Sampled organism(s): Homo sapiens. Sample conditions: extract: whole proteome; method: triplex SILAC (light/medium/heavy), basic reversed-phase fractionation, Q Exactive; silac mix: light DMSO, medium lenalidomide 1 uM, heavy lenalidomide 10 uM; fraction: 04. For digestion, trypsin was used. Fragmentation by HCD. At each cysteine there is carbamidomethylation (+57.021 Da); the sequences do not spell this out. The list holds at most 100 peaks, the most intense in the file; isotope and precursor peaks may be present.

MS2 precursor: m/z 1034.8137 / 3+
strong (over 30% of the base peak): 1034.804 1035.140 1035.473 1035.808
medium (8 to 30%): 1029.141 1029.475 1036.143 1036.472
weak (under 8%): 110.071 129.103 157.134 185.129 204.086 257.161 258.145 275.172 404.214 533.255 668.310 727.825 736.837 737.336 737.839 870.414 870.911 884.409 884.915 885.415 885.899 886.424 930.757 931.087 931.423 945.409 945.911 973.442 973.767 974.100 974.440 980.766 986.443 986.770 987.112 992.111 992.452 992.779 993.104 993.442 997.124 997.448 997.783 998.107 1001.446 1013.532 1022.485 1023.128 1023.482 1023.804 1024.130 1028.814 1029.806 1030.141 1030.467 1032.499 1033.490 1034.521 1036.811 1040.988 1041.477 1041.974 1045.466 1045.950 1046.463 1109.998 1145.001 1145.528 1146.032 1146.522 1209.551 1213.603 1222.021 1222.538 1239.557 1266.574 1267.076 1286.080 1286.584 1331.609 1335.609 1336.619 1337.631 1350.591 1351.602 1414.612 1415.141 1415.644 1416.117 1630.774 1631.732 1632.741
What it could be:
- LAEEENKAKAEASSGDHPTDTEMKEEQK [99%]
Modified residues: none
Monoisotopic mass: 3101.4095 Da
Error: +3.1 ppm
Intensity explained: 78%
Protein match: Peptidyl-prolyl cis-trans isomerase FKBP4 (FKBP4, Q02790)
Position in protein: 418-445
Peak assignments:
110.071 → immonium H
129.103 → y1-H2O
157.134 → a2
185.129 → b2
257.161 → y2-H2O
258.145 → y2-NH3
275.172 → y2
404.214 → y3
533.255 → y4
668.310 → y11²⁺
727.825 → y12-H2O²⁺
736.837 → y12²⁺
737.336 → y12²⁺ 13C
737.839 → y12²⁺ 13C2
884.409 → b17²⁺
884.915 → b17²⁺ 13C
885.415 → b17²⁺ 13C2
945.409 → y17²⁺
945.911 → y17²⁺ 13C
973.442 → y26³⁺
1013.532 → b9
1022.485 → y8
1028.814 → prec-H2O³⁺
1029.141 → prec-NH3³⁺
1029.475 → prec-NH3³⁺ 13C
1029.806 → prec-NH3³⁺ 13C2
1030.141 → prec-NH3³⁺ 13C3
1034.804 → prec³⁺
1035.140 → prec³⁺ 13C
1035.473 → prec³⁺ 13C2
1035.808 → prec³⁺ 13C3
1040.988 → b20²⁺
1045.466 → y19²⁺
1145.001 → y21²⁺
1213.603 → b11
1335.609 → y11
1336.619 → y11 13C
1337.631 → y11 13C2
1414.612 → b26²⁺
1630.774 → b16